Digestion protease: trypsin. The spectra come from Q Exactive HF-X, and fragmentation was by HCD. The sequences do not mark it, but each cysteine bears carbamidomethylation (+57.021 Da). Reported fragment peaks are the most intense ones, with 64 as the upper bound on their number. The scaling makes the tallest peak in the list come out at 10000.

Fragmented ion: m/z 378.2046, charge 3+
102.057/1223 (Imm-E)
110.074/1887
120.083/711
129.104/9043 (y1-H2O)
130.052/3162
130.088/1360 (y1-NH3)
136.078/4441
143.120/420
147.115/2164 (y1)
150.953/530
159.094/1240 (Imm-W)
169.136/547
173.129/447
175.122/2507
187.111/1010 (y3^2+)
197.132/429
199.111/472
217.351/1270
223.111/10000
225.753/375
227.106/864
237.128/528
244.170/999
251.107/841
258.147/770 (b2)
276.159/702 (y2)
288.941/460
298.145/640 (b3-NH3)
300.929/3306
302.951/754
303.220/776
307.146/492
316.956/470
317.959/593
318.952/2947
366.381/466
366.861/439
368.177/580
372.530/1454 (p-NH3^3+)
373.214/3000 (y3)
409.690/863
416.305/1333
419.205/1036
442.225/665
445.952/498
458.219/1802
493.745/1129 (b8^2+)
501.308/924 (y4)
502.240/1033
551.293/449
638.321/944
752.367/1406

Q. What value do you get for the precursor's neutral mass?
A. By the relation M = (m/z − 1.00728) × 3, M is 1131.592 Da.

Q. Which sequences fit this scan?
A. KEGMWKPEK (high)